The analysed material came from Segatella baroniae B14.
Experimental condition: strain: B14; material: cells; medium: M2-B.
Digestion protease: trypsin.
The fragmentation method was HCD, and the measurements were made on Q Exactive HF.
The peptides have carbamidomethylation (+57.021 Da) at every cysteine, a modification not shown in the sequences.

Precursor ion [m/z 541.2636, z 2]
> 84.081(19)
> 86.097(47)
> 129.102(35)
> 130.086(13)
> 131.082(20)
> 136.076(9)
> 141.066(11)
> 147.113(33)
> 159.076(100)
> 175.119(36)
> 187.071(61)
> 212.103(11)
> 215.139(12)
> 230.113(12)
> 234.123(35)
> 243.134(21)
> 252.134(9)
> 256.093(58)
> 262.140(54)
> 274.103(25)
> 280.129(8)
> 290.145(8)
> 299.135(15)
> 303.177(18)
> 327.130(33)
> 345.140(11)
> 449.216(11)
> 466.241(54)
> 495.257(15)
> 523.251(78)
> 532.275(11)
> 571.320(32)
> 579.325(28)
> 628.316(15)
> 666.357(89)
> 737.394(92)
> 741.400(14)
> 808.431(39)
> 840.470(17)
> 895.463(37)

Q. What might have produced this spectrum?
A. DASAASIYGAR - probable

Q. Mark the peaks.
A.
175.119 → y1
303.177 → y3
466.241 → y4
579.325 → y5
666.357 → y6
737.394 → y7
808.431 → y8
895.463 → y9
187.071 → b2
274.103 → b3
345.140 → b4
449.216 → y4-NH3
256.093 → b3-H2O
327.130 → b4-H2O
159.076 → a2
212.103 → int. ASA-H2O
230.113 → int. ASA
86.097 → immonium L/I
136.076 → immonium Y

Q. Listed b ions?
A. b2, b3 and b4.